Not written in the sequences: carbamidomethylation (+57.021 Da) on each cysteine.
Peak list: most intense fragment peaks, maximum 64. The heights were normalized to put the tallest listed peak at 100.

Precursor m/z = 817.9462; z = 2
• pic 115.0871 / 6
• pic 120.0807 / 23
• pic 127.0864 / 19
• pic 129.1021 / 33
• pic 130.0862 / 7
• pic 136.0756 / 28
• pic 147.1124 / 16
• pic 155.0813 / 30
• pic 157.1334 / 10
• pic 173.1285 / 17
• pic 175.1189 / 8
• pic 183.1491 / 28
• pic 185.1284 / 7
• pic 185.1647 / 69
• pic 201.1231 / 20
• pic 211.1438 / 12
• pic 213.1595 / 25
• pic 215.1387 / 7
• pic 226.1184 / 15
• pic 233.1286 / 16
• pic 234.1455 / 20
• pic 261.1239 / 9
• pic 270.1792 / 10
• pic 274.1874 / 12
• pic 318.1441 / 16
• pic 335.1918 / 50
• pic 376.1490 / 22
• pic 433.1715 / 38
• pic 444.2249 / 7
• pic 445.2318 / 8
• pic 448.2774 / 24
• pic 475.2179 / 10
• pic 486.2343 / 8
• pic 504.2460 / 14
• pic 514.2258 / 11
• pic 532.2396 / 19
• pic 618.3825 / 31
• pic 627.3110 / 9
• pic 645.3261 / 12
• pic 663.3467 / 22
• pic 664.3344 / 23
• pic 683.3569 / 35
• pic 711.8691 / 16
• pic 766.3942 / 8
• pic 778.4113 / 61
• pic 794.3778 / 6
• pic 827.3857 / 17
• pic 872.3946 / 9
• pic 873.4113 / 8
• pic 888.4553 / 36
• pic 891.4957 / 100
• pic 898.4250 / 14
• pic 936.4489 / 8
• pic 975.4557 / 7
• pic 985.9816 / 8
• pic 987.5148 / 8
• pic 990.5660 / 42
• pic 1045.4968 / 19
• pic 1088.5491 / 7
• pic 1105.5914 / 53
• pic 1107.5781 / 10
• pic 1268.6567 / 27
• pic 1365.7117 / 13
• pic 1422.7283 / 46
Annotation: 147.1124 is y1 +K; 234.1455 is y2 +S; 335.1918 is y3 +T; 448.2774 is y4 +I; 618.3825 is y6 +GL; 778.4113 is y7 +C; 891.4957 is y8 +L; 990.5660 is y9 +V; 1105.5914 is y10 +D; 1268.6567 is y11 +Y; 1365.7117 is y12 +P; 683.3569 is y12^2; 1422.7283 is y13 +G; 711.8691 is y13^2; 213.1595 is b2 +LV; 270.1792 is b3 +G; 645.3261 is b6 +PYD; 129.1021 is y1-18; 130.0862 is y1-17; 627.3110 is b6-18; 185.1647 is a2; 127.0864 is internal GP-28; 155.0813 is internal GP; 215.1387 is internal IT; 233.1286 is internal PY-28; 261.1239 is internal PY; 318.1441 is internal GPY; 376.1490 is internal PYD; 433.1715 is internal GPYD; 444.2249 is internal LCGL; 475.2179 is internal PYDV; 136.0756 is Y immonium
Matches:
- LVGPYDVLCGLITSK, 99%
Modifications: only the fixed ones
Formula: C74H123N17O22S
Bonds covered: 12 of 14
Neutral mass: 1633.878 Da
Stretches of unproven order: L1-V2, G10-L11

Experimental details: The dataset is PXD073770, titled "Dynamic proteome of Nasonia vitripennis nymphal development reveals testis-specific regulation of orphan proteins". organism=Nasonia vitripennis. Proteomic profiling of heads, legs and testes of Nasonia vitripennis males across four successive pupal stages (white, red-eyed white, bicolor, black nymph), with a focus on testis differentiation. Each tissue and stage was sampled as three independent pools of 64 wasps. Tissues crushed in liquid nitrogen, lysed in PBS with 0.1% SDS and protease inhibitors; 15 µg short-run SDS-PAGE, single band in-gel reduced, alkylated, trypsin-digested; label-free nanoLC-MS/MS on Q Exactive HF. Proteolytic enzyme: trypsin. Spectra from Q Exactive HF.